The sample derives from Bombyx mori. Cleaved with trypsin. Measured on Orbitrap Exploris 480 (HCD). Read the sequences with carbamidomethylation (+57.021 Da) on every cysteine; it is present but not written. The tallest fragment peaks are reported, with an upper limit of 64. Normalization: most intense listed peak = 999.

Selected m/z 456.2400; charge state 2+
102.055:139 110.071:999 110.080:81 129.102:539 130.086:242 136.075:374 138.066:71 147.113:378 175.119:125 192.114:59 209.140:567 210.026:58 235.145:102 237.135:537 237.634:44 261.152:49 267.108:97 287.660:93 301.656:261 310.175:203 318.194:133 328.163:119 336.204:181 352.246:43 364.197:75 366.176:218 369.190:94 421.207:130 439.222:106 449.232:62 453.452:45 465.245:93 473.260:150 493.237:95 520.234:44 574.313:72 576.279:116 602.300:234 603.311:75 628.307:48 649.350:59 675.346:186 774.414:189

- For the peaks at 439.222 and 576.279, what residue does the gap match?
  With a residue mass of 137.059, histidine (H) matches the gap of 137.057.

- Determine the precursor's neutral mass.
  910.465 Da, from (m/z − 1.00728) × 2.

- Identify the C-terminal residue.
  Lysine (K)

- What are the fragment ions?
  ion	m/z
y(1) +K	147.113
y(2) +Y	310.175
y(3) +E	439.222
y(4) +H	576.279
y(5) +V	675.346
y(6) +V	774.414
b(2) +HV	237.135
b(3) +V	336.204
b(4) +H	473.260
b(5) +E	602.300
b(5) 2+	301.656
y(1)-H2O	129.102
y(1)-NH3	130.086
y(3)-H2O	421.207
b(3)-H2O	318.194
a(2)	209.140
a(5)	574.313
int. HE	267.108
int. VHE	366.176
int. VVHE	465.245
E immonium	102.055
H immonium	110.071
Y immonium	136.075

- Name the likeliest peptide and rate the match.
  HVVHEYK (prob. 0.99)

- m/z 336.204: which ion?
  m/z 336.204, ion b(3), the first 3 residues (HVV), charge 1+.

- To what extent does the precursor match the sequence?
  The calculated m/z comes out at 456.2403, for an error of -0.7 ppm.

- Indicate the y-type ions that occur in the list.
  y1, y2, y3, y4, y5 and y6.